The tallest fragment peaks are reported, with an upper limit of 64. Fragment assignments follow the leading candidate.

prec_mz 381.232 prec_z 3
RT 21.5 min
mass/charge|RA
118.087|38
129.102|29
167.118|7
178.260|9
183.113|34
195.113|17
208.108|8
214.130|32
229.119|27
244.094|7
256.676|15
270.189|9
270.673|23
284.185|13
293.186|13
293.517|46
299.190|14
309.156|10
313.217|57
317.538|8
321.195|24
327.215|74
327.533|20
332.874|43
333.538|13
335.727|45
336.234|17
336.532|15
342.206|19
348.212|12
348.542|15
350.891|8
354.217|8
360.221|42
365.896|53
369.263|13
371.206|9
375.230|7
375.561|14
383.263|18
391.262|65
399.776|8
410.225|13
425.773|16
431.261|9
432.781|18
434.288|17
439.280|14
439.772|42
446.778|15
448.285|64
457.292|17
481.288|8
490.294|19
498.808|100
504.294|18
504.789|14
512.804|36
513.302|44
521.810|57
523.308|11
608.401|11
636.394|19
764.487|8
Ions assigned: 118.087 y1, 214.130 b3++, 229.119 y2-H2O, 270.673 b4++, 327.215 b5++, 375.230 precursor-H2O+++, 375.561 precursor-NH3+++, 391.262 b6++, 410.225 b3-NH3, 439.280 b7-H2O++, 439.772 b7-NH3++, 448.285 b7++, 504.294 b8-NH3++, 512.804 b8++, 513.302 b8++ M+1, 523.308 b4-NH3, 636.394 b5-NH3, 764.487 b6-NH3
Likeliest peptide: RNRIIKNEV
Match confidence: 0.99
Alternative assignments: none
Monoisotopic mass: 1140.6727 Da | Backbone bonds with an ion: 6 of 8 | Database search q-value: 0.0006 | From protein: Large ribosomal subunit protein eL14 (RPL14, P50914) | Order not fixed by the main ion series: R1-R3

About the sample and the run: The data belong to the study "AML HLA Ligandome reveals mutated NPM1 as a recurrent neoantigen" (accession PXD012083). Sample species: Homo sapiens. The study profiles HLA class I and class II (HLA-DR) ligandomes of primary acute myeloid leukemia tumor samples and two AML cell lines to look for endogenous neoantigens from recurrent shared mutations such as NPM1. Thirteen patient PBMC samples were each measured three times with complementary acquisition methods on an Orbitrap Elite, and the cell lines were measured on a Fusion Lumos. Recorded for this sample: clinical group: acute myeloid leukemia; extract: HLA-bound peptides (immunoprecipitation). The analysis was done without digesting the sample with a protease. Which fragmentation method? HCD.